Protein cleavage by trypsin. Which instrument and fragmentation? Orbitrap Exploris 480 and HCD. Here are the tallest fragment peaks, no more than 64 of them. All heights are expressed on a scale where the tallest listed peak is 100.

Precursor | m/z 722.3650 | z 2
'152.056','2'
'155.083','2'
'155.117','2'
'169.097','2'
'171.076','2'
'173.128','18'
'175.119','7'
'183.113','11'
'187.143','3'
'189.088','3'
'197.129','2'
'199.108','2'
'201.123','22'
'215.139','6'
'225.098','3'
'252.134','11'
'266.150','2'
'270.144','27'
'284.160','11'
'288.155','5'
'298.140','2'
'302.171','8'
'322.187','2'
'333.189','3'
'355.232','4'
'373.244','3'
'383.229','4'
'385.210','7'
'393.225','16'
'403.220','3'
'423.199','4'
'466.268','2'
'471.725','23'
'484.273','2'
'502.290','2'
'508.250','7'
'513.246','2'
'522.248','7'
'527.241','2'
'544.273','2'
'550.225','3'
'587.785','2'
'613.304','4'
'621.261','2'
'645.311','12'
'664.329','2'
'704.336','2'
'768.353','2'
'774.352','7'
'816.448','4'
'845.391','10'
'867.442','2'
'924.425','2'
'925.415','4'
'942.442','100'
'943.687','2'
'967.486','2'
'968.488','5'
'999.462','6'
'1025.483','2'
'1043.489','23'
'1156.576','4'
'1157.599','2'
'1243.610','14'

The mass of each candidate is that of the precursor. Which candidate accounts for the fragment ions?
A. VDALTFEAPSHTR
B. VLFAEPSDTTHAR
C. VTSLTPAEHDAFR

Candidate C: VTSLTPAEHDAFR.

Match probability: 0.99
Identified fragments: PA internal 169.097; TS-H2O internal 171.076; a_2 173.128; y_1 175.119; b_2-H2O 183.113; LT-CO internal 187.143; TS internal 189.088; LT-H2O internal 197.129; TP internal 199.108; b_2 201.123; LT internal 215.139; b_3-H2O 270.144; TSL-H2O internal 284.160; b_3 288.155; PAE internal 298.140; TSL internal 302.171; y_2 322.187; b_4-H2O 383.229; y_3 393.225; TSLT internal 403.220; y_7++ 423.199; y_8++ 471.725; b_5-H2O 484.273; b_5 502.290; y_4 508.250; y_9-H2O++ 513.246; y_9++ 522.248; PAEHD internal 550.225; y_11-H2O++ 613.304; PAEHDA internal 621.261; y_5 645.311; y_6 774.352; y_7 845.391; y_8-H2O 924.425; y_8-NH3 925.415; y_8 942.442; y_9-H2O 1025.483; y_9 1043.489; y_10 1156.576; y_11 1243.610